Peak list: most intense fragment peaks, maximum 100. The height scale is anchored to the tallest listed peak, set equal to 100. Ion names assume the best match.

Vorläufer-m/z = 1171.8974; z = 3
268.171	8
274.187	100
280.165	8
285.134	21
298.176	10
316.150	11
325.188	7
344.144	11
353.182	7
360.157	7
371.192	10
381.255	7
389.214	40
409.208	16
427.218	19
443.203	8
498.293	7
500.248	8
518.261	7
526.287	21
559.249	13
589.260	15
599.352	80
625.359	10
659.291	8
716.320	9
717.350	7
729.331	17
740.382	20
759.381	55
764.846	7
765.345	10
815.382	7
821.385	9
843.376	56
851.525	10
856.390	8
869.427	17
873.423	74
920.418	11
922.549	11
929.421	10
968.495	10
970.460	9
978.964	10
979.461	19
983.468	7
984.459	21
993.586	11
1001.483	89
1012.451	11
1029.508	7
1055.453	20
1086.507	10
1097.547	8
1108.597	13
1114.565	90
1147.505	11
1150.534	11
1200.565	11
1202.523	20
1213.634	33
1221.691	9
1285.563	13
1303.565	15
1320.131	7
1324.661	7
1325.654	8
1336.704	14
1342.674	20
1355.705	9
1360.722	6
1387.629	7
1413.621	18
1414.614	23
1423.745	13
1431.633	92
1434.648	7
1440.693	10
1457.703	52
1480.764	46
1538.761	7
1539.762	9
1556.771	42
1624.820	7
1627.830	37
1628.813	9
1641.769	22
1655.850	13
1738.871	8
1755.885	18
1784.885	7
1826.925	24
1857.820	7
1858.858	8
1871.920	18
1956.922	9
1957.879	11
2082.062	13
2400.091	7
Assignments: 274.187 = y2; 280.165 = int(PIS-H2O); 285.134 = b2; 298.176 = int(PIS); 316.150 = int(SEV); 344.144 = int(VDE); 360.157 = int(PDF); 371.192 = y6-H2O++; 389.214 = y3; 427.218 = int(PISE); 526.287 = int(PISEV); 559.249 = int(PEFAN); 589.260 = int(PDFTQ); 599.352 = y5; 716.320 = b12++; 729.331 = b6; 759.381 = y6; 764.846 = b13++; 765.345 = b13++ isotope; 815.382 = a7; 821.385 = b14++; 843.376 = b7; 856.390 = y7-NH3; 873.423 = y7; 920.418 = b16-H2O++; 929.421 = b16++; 978.964 = b17++; 979.461 = b17++ isotope; 983.468 = y8-H2O; 984.459 = y8-NH3; 1001.483 = y8; 1055.453 = b9; 1097.547 = y9-NH3; 1114.565 = y9; 1150.534 = b20++; 1202.523 = b10; 1213.634 = y10; 1285.563 = b11-H2O; 1303.565 = b11; 1324.661 = y11-H2O; 1325.654 = y11-NH3; 1342.674 = y11; 1413.621 = b12-H2O; 1414.614 = b12-NH3; 1431.633 = b12; 1457.703 = y12; 1538.761 = y13-H2O; 1539.762 = y13-NH3; 1556.771 = y13; 1641.769 = b14; 1655.850 = y14; 1784.885 = y15; 1871.920 = y16; 1956.922 = b17; 2082.062 = y18
Top hit: FHPEFANPDFTQPISEVVDEVIQNC(cam)PIDVR with an M+1 precursor
Assignment confidence: 90%
Mods: carbamidomethylation on C25
Formula: C157H234N40O50S
Calculated mass: 3511.6718 Da
Backbone bonds with an ion: 22 of 29
Order not fixed by the main ion series: F1-H2, P3-A6, P8-D9, P26-I27, V29-R30

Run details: Species sampled: Homo sapiens. Recorded for this sample: strain: HCA2-hTert; material: primary fibroblasts; genotype: ATG5 knockout; treatment: heavy SILAC labeling (13C6 Arg, 13C6 Lys); time: 4 days of labeling; medium: SILAC MEM with 15% dialyzed FBS; setting: confluent quiescent culture; fraction: 6. Ions fragmented via HCD.